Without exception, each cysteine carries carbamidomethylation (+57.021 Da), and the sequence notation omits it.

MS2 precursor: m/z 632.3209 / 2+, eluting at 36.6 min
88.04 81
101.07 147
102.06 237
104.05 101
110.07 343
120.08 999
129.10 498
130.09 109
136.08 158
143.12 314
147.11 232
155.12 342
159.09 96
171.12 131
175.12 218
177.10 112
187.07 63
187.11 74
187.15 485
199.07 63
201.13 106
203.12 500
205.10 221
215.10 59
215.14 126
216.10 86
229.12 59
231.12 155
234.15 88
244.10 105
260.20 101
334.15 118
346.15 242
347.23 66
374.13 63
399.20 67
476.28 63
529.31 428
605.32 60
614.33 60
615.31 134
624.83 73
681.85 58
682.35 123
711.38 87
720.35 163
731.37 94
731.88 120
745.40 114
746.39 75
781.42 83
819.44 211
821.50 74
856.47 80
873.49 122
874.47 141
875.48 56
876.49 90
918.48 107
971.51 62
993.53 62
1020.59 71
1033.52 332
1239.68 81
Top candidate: VMDVVDEELSK, firm
Modifications: none
Theoretical neutral mass: 1262.6064 Da
Explained intensity: 30%
Backbone bonds with an ion: 8 of 10
Organism: Homo sapiens
Precursor neutral mass: 1262.627 Da
Termini: one end was not made by the enzyme
Fragment matches: immonium D (88.04), immonium E (102.06), immonium M (104.05), y1-H2O (129.10), y1-NH3 (130.09), y1 (147.11), a2 (203.12), b2 (231.12), y2 (234.15), b3 (346.15), y3 (347.23), y4 (476.28), y5 (605.32), y6 (720.35), y8 (918.48), y9 (1033.52)

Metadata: Biological source: Homo sapiens. Sample details: strain: HK-2; material: cells. Digestion was done with trypsin. Spectra were acquired by HCD fragmentation; the instrument was Q Exactive.